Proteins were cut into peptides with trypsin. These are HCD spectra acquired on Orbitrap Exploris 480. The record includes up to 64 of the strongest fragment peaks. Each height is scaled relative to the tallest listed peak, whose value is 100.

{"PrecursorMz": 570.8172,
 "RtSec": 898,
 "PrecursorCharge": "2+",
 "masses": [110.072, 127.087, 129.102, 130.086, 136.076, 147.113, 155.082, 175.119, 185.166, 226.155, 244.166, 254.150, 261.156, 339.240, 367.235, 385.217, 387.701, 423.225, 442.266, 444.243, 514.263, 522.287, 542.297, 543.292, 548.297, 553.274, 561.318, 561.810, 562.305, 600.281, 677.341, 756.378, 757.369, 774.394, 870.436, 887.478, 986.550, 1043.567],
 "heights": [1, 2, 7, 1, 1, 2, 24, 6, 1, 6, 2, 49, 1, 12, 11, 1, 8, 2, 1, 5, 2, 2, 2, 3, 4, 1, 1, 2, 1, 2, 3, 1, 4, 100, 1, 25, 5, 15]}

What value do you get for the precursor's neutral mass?
1139.620 Da = 2 × (m/z − 1.00728).

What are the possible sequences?
PGVLPENMKR, very strong

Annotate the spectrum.
127.087 is a2; 155.082 is b2; 175.119 is y1; 226.155 is a3; 254.150 is b3; 339.240 is a4; 367.235 is b4; 387.701 is y6++; 444.243 is y7++; 522.287 is y9++; 548.297 is y4; 561.810 is precursor-H2O++; 562.305 is precursor-NH3++; 600.281 is int(PENMK); 677.341 is y5; 756.378 is y6-H2O; 757.369 is y6-NH3; 774.394 is y6; 887.478 is y7; 986.550 is y8; 1043.567 is y9

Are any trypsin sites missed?
The enzyme failed to cut after K9, giving a count of 1.